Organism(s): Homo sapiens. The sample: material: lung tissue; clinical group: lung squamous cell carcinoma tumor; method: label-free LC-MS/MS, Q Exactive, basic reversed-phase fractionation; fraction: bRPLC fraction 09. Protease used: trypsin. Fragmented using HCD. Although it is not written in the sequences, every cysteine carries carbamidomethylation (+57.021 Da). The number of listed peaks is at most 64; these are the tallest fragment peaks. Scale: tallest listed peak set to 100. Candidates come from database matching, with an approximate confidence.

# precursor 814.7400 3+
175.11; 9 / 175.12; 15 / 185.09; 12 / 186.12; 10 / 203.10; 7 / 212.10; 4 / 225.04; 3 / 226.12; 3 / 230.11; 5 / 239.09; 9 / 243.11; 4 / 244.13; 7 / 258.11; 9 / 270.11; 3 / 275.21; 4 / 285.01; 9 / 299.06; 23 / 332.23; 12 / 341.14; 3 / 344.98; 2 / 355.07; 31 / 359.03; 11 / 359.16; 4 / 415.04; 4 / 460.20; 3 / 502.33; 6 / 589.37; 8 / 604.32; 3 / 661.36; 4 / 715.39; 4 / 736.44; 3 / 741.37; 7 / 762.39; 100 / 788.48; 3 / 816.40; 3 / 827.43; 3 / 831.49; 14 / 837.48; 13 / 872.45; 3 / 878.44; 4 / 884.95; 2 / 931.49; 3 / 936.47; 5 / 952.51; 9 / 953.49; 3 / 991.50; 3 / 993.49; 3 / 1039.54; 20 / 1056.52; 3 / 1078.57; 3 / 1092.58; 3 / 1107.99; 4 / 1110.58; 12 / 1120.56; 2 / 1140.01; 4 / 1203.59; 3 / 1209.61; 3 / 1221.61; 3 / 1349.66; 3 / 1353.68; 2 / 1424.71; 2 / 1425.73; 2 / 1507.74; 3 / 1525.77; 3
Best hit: TTQETIDKTANQ(deam)ASDTFSGIGKK
Match confidence: 75%
Other contenders: TTQETIDKTAN(deam)QASDTFSGIGKK (prob. 25%)
From protein: Adipogenesis regulatory factor (ADIRF, Q15847) | Position in protein: 49-71
Peak assignments for the first candidate:
mz,ion
1039.54,y10
837.48,y8
332.23,y3
1110.58,y11
185.09,b2-H2O
952.51,y9
175.11,a2
589.37,y6
203.10,b2
502.33,y5
275.21,y2
359.16,int TQE
736.44,y7
1507.74,y15-H2O
460.20,b4
1203.59,b11
1221.61,y12-H2O
827.43,y16^2
1525.77,y15
1092.58,y11-H2O
1056.52,y20^2
341.14,int TQE-H2O
1353.68,y13
1424.71,y14
884.95,y17^2
1120.56,y21^2